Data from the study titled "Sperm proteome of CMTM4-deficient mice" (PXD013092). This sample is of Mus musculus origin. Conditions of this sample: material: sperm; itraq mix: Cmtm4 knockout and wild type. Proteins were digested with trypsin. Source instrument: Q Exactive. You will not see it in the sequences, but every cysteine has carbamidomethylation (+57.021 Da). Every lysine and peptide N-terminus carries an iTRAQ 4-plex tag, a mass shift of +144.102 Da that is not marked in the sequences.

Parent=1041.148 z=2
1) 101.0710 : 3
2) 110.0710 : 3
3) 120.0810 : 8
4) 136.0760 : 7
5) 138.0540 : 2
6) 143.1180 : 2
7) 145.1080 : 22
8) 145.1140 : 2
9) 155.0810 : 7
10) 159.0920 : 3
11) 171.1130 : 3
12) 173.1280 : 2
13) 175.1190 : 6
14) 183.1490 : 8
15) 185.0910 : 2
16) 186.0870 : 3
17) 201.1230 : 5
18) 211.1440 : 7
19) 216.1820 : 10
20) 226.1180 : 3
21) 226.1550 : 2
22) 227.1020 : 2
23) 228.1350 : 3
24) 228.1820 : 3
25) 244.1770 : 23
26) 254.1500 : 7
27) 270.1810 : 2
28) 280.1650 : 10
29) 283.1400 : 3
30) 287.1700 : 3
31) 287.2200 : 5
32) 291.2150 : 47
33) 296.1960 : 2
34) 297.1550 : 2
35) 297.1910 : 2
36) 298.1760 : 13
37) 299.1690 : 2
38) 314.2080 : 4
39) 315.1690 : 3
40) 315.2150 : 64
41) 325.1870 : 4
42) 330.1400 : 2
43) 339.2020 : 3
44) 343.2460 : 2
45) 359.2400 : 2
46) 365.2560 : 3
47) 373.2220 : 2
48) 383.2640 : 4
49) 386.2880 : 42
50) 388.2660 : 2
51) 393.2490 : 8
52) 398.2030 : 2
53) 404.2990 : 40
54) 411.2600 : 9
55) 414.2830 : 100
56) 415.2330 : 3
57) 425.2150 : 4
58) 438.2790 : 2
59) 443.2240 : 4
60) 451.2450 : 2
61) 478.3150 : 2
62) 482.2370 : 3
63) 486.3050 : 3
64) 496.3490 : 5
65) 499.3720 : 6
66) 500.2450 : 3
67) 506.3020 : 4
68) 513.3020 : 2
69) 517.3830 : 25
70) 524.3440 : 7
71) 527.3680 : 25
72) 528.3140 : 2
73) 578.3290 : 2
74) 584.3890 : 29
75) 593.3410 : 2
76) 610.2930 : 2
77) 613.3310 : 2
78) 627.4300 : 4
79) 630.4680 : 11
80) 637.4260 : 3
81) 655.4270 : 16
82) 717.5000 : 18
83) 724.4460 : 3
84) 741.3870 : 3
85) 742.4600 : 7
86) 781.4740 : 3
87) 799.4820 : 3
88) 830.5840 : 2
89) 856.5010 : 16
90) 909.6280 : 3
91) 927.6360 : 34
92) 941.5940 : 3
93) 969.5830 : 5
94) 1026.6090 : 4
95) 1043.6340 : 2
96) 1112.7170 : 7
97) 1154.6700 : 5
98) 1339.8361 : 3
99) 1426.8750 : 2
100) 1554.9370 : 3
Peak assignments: 101.0710 Imm-Q; 143.1180 AV-CO internal; 145.1080 cleaved tag; 171.1130 AV internal; 173.1280 LS-CO internal; 183.1490 PL-CO internal; 186.0870 GQ internal; 201.1230 LS internal; 211.1440 PL internal; 216.1820 a1; 226.1180 QP internal; 228.1350 GGI internal; 244.1770 b1; 270.1810 VLG internal; 280.1650 PLS-H2O internal; 283.1400 GQP internal; 287.2200 a2; 291.2150 y1; 296.1960 LSL-H2O internal; 298.1760 PLS internal; 299.1690 IGQ internal; 314.2080 LSL internal; 315.1690 SGGI internal; 315.2150 b2; 339.2020 QPL internal; 386.2880 a3; 404.2990 y2; 411.2600 PLSL internal; 414.2830 b3; 499.3720 y3-H2O; 517.3830 y3; 524.3440 PLSLL internal; 527.3680 b4; 584.3890 b5; 627.4300 a6; 630.4680 y4; 637.4260 PLSLLL internal; 655.4270 b6; 717.5000 y5; 724.4460 b7-H2O; 742.4600 b7; 781.4740 b8-H2O; 799.4820 b8; 830.5840 y6; 856.5010 b9; 909.6280 y7-H2O; 927.6360 y7; 941.5940 a10; 969.5830 b10; 1026.6090 b11; 1112.7170 y9; 1154.6700 b12; 1339.8361 y12; 1426.8750 y13; 1554.9370 y15
Peptide call: VAVLGASGGIGQPLSLLLK [0.99]
Modifications: only the fixed ones; Chemical formula: C90[13C]6H169N23[15N]2O25; Explained intensity: 83%; Backbone bonds with an ion: 18 of 18; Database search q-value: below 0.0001; Source protein: Malate dehydrogenase, mitochondrial (Mdh2, P08249); Protein's organism: Mus musculus; Measured neutral mass: 2080.281 Da